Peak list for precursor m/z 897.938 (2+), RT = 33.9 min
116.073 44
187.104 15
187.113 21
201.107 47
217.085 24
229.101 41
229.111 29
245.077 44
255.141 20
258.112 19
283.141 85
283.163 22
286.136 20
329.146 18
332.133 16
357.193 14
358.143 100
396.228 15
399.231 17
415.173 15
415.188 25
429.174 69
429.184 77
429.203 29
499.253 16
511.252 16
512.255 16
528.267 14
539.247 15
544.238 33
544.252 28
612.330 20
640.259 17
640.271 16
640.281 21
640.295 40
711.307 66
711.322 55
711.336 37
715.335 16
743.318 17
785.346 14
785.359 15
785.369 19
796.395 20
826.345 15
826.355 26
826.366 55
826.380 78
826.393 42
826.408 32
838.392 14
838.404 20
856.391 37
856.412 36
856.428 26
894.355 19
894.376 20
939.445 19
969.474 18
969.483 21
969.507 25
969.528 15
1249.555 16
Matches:
#1 DEIGLDAAALPGQPMEAP - 90%
Modifications: none | Formula: C77H123N19O28S | Monoisotopic mass: 1793.8506 Da | Matched intensity: 38% | Cleavages seen: 8 of 17 | Source protein: Amino acid transporter heavy chain SLC3A2 (SLC3A2, P08195) | Location: 470-487 | Measured neutral mass: 1793.861 Da | Residues whose order the peaks leave open: D1-E2, I3-G4, D6-A8, P11-Q13, P14-E16, A17-P18
Explained peaks: {"187.104": "y2", "217.085": "a2", "245.077": "b2", "283.141": "internal-PGQ", "329.146": "internal-DAAA", "358.143": "internal-PME", "415.188": "b4", "429.184": "y4-H2O", "528.267": "b5", "544.238": "y5", "640.281": "internal-PGQPME", "711.307": "y7-H2O", "785.369": "b8", "826.380": "y8", "838.392": "b9-H2O", "856.412": "b9", "939.445": "y9", "969.483": "b10"}

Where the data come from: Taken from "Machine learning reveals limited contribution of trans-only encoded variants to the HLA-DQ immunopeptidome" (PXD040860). The sample originates from Homo sapiens. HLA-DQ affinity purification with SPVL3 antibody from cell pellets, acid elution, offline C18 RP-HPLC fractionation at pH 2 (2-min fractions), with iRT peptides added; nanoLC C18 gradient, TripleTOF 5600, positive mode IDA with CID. Recorded for this sample: run type: fraction series; strain: IHW09090; material: HLA-homozygous B lymphoblastoid cells; medium: RPMI with 15% fetal bovine serum and sodium pyruvate; extract: HLA-DQ-bound peptides (SPVL3 antibody affinity eluate); fraction: RP-HPLC fraction 23. Enzyme field: none; sample not digested. For these measurements the instrument was TripleTOF 5600.